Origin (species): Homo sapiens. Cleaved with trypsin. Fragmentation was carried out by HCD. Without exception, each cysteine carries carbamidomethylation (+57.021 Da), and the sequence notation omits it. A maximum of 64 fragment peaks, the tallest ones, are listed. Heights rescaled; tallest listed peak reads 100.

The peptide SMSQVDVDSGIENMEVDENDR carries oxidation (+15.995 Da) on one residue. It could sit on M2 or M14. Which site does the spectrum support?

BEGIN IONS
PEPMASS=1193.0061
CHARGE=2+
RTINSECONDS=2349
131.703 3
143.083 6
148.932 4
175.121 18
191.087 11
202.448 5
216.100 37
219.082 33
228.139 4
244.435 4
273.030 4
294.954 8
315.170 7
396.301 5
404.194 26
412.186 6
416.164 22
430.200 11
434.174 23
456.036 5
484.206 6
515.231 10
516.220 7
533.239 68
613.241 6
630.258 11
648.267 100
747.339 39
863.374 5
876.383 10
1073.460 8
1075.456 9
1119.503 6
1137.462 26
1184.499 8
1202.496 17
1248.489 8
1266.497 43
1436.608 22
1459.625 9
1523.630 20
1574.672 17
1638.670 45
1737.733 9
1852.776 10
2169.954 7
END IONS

There is a fit between b2 at 219.082, y9 at 1137.462 and y10 at 1266.497 and M14, and none between b2 at 219.082, y9 at 1137.462 and y10 at 1266.497 and M2. The site is M14, that is, SMSQVDVDSGIENM[Oxidation]EVDENDR.

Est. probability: 0.99
Annotation: y1 +R = 175.121, y3 +ND = 404.194, y7 = 876.383, y9 +NM[Oxidation] = 1137.462, y10 +E = 1266.497, y12 +GI = 1436.608, y13 +S = 1523.630, b2 +SM = 219.082, b4 +SQ = 434.174, b5 +V = 533.239, b6 +D = 648.267, b7 +V = 747.339, b11 = 1119.503, b15 = 1638.670, b16 +V = 1737.733, b17 +D = 1852.776, y9-CH4SO = 1073.460, y10-CH4SO = 1202.496, y10-H2O = 1248.489, y14-CH4SO = 1574.672, y19-NH3^2 = 1075.456, b4-H2O = 416.164, b5-H2O = 515.231, b5-NH3 = 516.220, b6-H2O = 630.258, a2 = 191.087, precursor-NH3^2 = 1184.499, internal SQ = 216.100, internal SQV = 315.170